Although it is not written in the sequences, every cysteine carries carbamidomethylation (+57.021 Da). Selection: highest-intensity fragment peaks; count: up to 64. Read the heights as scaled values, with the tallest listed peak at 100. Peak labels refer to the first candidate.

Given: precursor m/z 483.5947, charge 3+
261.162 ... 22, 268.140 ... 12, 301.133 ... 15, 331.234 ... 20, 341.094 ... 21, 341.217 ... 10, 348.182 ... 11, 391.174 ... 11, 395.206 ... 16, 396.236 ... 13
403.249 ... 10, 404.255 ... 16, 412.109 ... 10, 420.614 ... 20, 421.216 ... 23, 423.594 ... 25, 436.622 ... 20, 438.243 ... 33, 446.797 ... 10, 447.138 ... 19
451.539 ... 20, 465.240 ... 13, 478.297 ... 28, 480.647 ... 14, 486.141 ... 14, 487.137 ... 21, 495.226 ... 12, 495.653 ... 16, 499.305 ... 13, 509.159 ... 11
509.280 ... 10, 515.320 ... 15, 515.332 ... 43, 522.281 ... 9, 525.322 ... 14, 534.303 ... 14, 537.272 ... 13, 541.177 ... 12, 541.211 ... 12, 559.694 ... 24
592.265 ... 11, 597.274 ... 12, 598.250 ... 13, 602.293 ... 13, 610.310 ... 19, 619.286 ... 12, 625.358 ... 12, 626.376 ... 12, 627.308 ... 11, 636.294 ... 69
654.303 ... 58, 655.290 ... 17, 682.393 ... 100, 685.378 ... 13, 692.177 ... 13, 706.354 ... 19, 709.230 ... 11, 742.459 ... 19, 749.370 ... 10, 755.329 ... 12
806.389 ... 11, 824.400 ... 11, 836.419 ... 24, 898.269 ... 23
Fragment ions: 331.234 [y_3 +IAK] | 478.297 [y_4 +F] | 682.393 [y_6 +GF] | 597.274 [b_6] | 654.303 [b_7 +G] | 824.400 [b_9 +LG] | 636.294 [b_7-18] | 749.370 [b_8-18] | 806.389 [b_9-18] | 268.140 [a_3]
Best match: TGHIGMGLGFFIAK [90%]
Modifications: none
Calculated monoisotopic mass: 1447.7646 Da
Backbone bonds with an ion: 6 of 13
Species: Caulobacter vibrioides
Precursor neutral mass: 1447.762 Da
Order not fixed by the main ion series: T1-M6, I12-K14

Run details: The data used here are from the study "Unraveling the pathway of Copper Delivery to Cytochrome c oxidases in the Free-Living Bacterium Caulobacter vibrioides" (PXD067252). The analysed material came from Caulobacter vibrioides NA1000. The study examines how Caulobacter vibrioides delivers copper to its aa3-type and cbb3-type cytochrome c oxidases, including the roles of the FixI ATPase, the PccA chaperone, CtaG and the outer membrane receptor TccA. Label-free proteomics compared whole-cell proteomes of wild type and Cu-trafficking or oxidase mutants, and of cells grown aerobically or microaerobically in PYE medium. The sample: strain: NA1000; material: whole cells. The proteins were cleaved with trypsin. The peptides were measured on timsTOF Pro.